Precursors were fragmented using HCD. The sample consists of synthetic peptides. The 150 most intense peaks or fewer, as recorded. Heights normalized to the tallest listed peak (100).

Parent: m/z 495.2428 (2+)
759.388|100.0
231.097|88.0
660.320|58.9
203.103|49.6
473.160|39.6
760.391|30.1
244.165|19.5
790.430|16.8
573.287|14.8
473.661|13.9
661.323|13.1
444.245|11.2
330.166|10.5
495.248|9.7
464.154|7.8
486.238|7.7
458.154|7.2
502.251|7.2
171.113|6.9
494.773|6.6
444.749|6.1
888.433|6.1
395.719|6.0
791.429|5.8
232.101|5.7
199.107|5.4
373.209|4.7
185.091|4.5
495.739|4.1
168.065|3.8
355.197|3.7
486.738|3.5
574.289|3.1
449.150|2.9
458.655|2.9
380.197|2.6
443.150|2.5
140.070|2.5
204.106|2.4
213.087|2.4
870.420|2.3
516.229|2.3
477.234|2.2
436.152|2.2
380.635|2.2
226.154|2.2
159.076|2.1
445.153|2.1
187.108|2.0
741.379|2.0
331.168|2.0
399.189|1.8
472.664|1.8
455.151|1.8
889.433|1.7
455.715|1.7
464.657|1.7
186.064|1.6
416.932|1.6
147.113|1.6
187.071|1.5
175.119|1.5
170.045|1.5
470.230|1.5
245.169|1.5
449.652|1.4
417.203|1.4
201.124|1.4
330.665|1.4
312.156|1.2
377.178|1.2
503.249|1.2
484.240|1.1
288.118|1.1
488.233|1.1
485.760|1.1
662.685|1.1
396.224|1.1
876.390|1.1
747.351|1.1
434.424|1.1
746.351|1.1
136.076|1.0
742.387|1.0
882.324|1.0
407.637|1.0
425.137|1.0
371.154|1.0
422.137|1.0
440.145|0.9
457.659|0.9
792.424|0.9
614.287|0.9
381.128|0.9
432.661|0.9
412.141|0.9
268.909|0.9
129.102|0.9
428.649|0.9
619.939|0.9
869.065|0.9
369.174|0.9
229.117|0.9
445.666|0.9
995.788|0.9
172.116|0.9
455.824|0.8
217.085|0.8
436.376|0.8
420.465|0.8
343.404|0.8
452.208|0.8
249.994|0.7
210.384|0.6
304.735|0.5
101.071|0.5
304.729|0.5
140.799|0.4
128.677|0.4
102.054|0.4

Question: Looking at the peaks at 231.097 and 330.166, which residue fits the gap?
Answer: The peaks are 99.069 apart, matching valine (V) with residue mass 99.068.

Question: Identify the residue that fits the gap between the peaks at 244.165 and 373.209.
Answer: With a residue mass of 129.043, glutamate (E) matches the gap of 129.044.

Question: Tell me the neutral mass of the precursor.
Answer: The expression (m/z − 1.00728) × 2 evaluates to 988.471 Da.

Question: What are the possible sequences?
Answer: TEVSAEEPK (firm)

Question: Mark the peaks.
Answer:
147.113 → y1
244.165 → y2
373.209 → y3
502.251 → y4
573.287 → y5
660.320 → y6
759.388 → y7
380.197 → y7++
888.433 → y8
231.097 → b2
330.166 → b3
488.233 → b5
129.102 → y1-H2O
226.154 → y2-H2O
355.197 → y3-H2O
484.240 → y4-H2O
741.379 → y7-H2O
870.420 → y8-H2O
213.087 → b2-H2O
312.156 → b3-H2O
399.189 → b4-H2O
203.103 → a2
486.238 → precursor-H2O++
159.076 → internal SA
187.108 → internal VS
201.124 → internal EV-CO
229.117 → internal EV
288.118 → internal SAE
102.054 → immonium E
204.106 → a2 13C
232.101 → b2 13C
245.169 → y2 13C
331.168 → b3 13C
486.738 → precursor-H2O++ 13C
503.249 → y4 13C
574.289 → y5 13C
661.323 → y6 13C
742.387 → y7-H2O 13C
760.391 → y7 13C
889.433 → y8 13C

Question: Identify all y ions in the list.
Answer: y1, y2, y3, y4, y5, y6, y7 and y8.